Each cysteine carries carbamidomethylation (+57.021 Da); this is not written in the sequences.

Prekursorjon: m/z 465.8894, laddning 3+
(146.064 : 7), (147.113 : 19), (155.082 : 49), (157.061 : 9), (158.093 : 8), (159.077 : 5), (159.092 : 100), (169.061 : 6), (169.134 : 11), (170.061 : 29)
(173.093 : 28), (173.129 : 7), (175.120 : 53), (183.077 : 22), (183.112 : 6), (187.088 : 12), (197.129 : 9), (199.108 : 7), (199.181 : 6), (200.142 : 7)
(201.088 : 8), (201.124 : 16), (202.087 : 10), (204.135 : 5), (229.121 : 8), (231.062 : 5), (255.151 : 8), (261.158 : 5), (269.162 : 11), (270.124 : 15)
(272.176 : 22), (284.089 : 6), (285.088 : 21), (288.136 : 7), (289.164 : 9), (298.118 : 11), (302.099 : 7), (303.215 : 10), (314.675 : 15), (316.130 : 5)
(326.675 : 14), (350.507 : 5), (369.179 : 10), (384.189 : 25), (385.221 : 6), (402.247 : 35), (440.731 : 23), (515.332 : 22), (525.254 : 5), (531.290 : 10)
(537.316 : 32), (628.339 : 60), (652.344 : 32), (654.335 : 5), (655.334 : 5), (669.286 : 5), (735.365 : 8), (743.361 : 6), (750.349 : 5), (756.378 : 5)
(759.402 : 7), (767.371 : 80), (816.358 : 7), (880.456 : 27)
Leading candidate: EAEWIDDAYKR
Chance of being right: 99%
PTMs: none
Monoisotopic mass: 1394.6466 Da
Mass error: -0.2 ppm
Precursor neutral mass: 1394.646 Da
Order not fixed by the main ion series: E1-A2, E3-W4, A8-Y9
Peak annotations: 158.093 (y1-17) | 159.092 (immonium W) | 173.093 (a2) | 175.120 (y1) | 183.077 (b2-18) | 201.088 (b2) | 201.124 (internal ID-28) | 229.121 (internal ID) | 231.062 (internal DD) | 269.162 (y4^2+) | 288.136 (internal EW-28) | 298.118 (internal EW-18) | 302.099 (internal DDA) | 303.215 (y2) | 316.130 (internal EW) | 326.675 (y5^2+) | 384.189 (y6^2+) | 440.731 (y7^2+) | 525.254 (y8-17^2+) | 537.316 (y4) | 652.344 (y5) | 750.349 (y6-17) | 767.371 (y6) | 880.456 (y7)

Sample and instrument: The sample was obtained from Bombyx mori. The sample: material: whole animal; time: pupa, day 3 post-pupation; stage: pupa. Protease for the digest: trypsin. The spectra come from Orbitrap Exploris 480, and fragmentation was by HCD.